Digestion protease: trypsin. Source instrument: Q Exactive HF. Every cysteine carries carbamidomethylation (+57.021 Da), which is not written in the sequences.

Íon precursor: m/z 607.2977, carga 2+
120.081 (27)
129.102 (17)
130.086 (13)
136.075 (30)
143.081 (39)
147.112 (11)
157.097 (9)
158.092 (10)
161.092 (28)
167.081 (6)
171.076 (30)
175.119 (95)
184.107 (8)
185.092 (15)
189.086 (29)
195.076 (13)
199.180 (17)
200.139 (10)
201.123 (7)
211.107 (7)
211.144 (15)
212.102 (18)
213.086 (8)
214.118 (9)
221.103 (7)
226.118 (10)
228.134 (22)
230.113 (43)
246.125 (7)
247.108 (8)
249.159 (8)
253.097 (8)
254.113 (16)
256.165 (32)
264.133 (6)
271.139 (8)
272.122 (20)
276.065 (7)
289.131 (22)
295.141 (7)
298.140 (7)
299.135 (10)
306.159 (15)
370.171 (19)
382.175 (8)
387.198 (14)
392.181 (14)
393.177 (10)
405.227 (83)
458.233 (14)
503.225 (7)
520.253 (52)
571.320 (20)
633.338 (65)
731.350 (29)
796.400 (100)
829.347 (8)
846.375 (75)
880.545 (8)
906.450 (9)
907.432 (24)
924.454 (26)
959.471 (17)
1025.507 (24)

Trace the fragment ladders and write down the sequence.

The precursor is at m/z 607.2977, its charge is 2+, and its neutral mass is 1212.581 Da.

In the y series, reading runs from the C-terminus and begins at water plus a proton (19.018):
y1 175.119: +156.101 = R
y2 306.159: +131.040 = M
y3 405.227: +99.068 = V
y4 520.253: +115.026 = D
y5 633.338: +113.085 = L/I
y6 796.400: +163.062 = Y
y7 924.454: +128.054 = Q
y8 1025.507: +101.053 = T
From: last y ion; to: whole peptide (MH+); difference: 188.08 = a gap consistent with G + M, or S + T

Partial sequence: [gap 188.08]TQYLDVMR. L is written for L/I.

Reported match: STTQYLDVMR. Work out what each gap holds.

ST weighs 188.080, for the gap of 188.08.
Whole peptide: calculated 1212.581 Da, measured 1212.581.

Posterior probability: 99%
Interpreted peaks: 136.08 is imm(Y); 158.09 is y(1)-17; 161.09 is a(2); 171.08 is b(2)-18; 175.12 is y(1); 189.09 is b(2); 212.10 is int. TQ-18; 230.11 is int. TQ; 272.12 is b(3)-18; 289.13 is y(2)-17; 306.16 is y(2); 392.18 is int. YLD; 393.18 is int. TQY; 405.23 is y(3); 503.23 is y(4)-17; 520.25 is y(4); 633.34 is y(5); 796.40 is y(6); 906.45 is y(7)-18; 907.43 is y(7)-17; 924.45 is y(7); 1025.51 is y(8)
Probable second peptide in the scan: AALIDCLAPDR, 2+, precursor 607.81. Ions: 143.08 is b(2); 256.17 is b(3); 387.20 is y(3); 458.23 is y(4); 571.32 is y(5); 731.35 is y(6); 846.38 is y(7)